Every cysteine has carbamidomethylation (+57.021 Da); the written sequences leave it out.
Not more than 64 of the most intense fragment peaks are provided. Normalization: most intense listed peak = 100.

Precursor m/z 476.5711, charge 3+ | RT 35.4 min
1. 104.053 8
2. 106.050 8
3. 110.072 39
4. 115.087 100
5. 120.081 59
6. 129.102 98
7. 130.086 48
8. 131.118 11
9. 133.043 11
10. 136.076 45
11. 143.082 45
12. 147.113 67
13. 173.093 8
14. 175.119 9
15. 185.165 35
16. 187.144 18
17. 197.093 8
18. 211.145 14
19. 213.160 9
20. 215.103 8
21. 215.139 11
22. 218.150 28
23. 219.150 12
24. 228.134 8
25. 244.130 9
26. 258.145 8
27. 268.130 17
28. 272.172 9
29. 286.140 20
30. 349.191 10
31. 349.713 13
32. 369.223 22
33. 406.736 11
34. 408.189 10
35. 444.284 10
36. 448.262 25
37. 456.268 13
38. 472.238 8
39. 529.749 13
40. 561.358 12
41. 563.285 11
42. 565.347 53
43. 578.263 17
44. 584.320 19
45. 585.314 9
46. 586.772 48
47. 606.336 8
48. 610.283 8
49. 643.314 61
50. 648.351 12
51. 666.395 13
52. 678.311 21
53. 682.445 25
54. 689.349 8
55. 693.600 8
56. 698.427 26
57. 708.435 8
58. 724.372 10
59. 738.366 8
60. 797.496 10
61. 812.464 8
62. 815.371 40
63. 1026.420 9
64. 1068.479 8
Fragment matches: 104.053 is imm M | 110.072 is imm H | 115.087 is a1 | 129.102 is y1-H2O | 130.086 is y1-NH3 | 143.082 is b1 | 147.113 is y1 | 215.103 is int. DV | 218.150 is y2 | 228.134 is int. IN | 244.130 is int. DK | 349.191 is y3 | 408.189 is y7^2+ | 448.262 is y4 | 472.238 is y8^2+ | 529.749 is y9^2+ | 563.285 is y5 | 578.263 is y10-NH3^2+ | 586.772 is y10^2+ | 643.314 is y11^2+ | 678.311 is y6 | 815.371 is y7
Leading candidate: [+43.0058]-VINDKHDDVMAK
Estimated probability: 0.99
Modifications: carbamylation on the N-terminus | Chemical formula: C59H98N18O21S | Intensity explained: 53% | Protein's organism: Homo sapiens | Observed mass: 1426.691 Da

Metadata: Organism(s): Homo sapiens. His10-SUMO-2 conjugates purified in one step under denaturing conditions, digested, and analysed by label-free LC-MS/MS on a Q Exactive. The proteins underwent trypsin digestion. Fragmentation = HCD.